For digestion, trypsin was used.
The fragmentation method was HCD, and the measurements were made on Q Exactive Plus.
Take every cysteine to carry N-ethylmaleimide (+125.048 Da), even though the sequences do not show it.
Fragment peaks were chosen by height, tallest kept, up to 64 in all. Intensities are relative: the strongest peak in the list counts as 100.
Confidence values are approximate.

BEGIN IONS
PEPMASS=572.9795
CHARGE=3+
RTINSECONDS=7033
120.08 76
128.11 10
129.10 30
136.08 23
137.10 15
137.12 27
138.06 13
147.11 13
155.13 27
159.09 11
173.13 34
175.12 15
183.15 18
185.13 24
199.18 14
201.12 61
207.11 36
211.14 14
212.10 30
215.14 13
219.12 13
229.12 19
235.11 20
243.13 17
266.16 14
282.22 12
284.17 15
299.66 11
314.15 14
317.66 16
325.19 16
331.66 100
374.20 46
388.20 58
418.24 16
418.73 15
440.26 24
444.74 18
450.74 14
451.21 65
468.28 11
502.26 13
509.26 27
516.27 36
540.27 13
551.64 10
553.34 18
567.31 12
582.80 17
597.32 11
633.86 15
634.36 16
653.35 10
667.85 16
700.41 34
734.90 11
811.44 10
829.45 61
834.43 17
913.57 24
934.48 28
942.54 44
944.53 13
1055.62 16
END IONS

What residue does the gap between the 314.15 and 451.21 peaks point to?
A gap of 137.06 fits histidine (H), residue mass 137.06.

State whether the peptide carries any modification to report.
Yes, it carries oxidation on M1, a heavy SILAC label on R2 and a heavy SILAC label on K14.

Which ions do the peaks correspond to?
{"155.13": "y1+", "284.17": "y2+", "440.26": "y4+", "553.34": "y5+", "700.41": "y6+", "829.45": "y7+", "942.54": "y8+", "1055.62": "y9+", "633.86": "y11++", "314.15": "b2+", "451.21": "b3+", "331.66": "b5++", "388.20": "b6++", "444.74": "b7++", "509.26": "b8++", "582.80": "b9++", "667.85": "b11++", "137.12": "y1-H2O+", "266.16": "y2-H2O+", "811.44": "y7-H2O+", "551.64": "prec-CH4SO+++", "201.12": "int. VE-CO", "212.10": "int. PN", "215.14": "int. LE-CO", "229.12": "int. VE", "243.13": "int. LE", "325.19": "int. PNI", "567.31": "int. PNILE", "120.08": "imm F", "634.36": "y11++ M+1"}

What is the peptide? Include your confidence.
M[+15.9949]R[+10.0083]HPNILEFLGVEK[+8.0142]
Confidence: 99%

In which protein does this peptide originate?
Serine/threonine-protein kinase receptor (put, Q24229), residues 251 to 264.

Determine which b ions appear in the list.
b2, b3, b5, b6, b7, b8, b9 and b11.

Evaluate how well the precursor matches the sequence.
From the calculated m/z, 572.9789, an error of +1.1 ppm follows.

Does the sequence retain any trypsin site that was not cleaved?
Missed cleavages: none.